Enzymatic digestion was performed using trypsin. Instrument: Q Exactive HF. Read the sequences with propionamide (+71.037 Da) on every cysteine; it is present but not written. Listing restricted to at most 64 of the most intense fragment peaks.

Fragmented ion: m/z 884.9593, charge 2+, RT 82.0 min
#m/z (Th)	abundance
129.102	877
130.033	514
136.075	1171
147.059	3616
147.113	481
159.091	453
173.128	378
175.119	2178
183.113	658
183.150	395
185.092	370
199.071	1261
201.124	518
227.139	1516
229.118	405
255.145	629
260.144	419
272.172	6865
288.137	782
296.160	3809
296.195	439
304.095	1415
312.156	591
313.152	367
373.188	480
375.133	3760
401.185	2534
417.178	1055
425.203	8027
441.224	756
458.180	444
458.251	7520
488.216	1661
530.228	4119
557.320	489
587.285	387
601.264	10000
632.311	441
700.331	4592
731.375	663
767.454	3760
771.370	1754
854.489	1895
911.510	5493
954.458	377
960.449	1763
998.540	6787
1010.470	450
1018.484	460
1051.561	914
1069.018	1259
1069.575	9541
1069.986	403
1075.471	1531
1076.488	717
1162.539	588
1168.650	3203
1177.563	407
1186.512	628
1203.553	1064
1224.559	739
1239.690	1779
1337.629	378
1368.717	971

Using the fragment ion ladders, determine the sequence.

The precursor's neutral mass is 1767.904 Da, given m/z 884.9593 and charge 2+.

Start at 19.018 (water plus a proton) and follow the y series from the C-terminus:
y1 175.119: +156.101 = R
y2 272.172: +97.053 = P
y3 458.251: +186.079 = W
y4 557.320: +99.069 = V
y6 767.454: +210.134 = a gap, perhaps L/I + P
y7 854.489: +87.035 = S
y8 911.510: +57.021 = G
y9 998.540: +87.030 = S
y10 1069.575: +71.035 = A
y11 1168.650: +99.075 = V
y12 1239.690: +71.040 = A
y13 1368.717: +129.027 = E
Whole peptide (MH+) minus the last y ion: 400.19 = an unassigned stretch

For the b series, read from the N-terminus and start from a proton (1.007):
b? 227.139: +226.132 = an unassigned stretch
b? 401.185: +174.046 = C(+71.04)
b? 530.228: +129.043 = E
b? 601.264: +71.036 = A
b? 700.331: +99.067 = V
b? 771.370: +71.039 = A

Putting the steps together: {226.132}CEAVASGS{210.134}VWPR. This is not a full sequence.

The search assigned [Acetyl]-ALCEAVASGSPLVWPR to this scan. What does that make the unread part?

[Acetyl]-AL weighs 226.132, for the gap of 226.132.
PL weighs 210.137, for the gap of 210.134.
Its calculated mass is 1767.898 Da, and the precursor gives 1767.904.

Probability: 99%
Identified fragments: b5 at 601.26, y10 at 1069.58, y3 at 458.25, y2 at 272.17, y9 at 998.54, y8 at 911.51, b6 at 700.33, b4 at 530.23, int(CEA) at 375.13, y6 at 767.45, y11 at 1168.65, b3 at 401.19, y1 at 175.12, y7 at 854.49, y12 at 1239.69, b7 at 771.37, int(LCEA) at 488.22, b2 at 227.14, int(CE) at 304.10, int(LCE) at 417.18, y13 at 1368.72, y10-H2O at 1051.56, int(LC) at 288.14, y3-NH3 at 441.22, y2-NH3 at 255.15, y4 at 557.32, a3 at 373.19, Imm-W at 159.09, int(LC-CO) at 260.14, int(SP) at 185.09